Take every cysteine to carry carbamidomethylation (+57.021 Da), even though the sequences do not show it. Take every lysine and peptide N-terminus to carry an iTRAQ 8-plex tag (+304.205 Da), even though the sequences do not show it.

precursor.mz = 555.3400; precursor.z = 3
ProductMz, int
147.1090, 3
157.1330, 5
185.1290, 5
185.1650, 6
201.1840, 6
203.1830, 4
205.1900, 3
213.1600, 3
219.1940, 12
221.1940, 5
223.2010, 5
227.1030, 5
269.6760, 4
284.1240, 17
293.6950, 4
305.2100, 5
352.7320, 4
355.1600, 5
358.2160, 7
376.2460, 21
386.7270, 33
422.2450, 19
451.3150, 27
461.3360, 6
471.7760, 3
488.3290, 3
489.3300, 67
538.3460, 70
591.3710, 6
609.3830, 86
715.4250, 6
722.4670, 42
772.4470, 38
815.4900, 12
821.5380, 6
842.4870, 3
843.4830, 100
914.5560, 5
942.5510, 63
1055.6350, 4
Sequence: ALPVQEIASK (moderate, 70%)
Measured neutral mass: 1662.998 Da
Peak labels: 157.1330 int IA-28 | 185.1290 int IA | 269.6760 y2^2 | 305.2100 intact tag | 352.7320 y4-18^2 | 376.2460 b1 | 451.3150 y1 | 461.3360 a2 | 489.3300 b2 | 538.3460 y2 | 591.3710 y3-18 | 609.3830 y3 | 722.4670 y4 | 914.5560 a6 | 942.5510 b6 | 1055.6350 b7

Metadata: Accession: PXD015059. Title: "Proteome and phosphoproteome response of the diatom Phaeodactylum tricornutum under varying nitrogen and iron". The sample is from Phaeodactylum tricornutum. Recorded for this sample: material: cells. Digestion of the proteins employed trypsin. The instrument was LTQ Orbitrap Velos.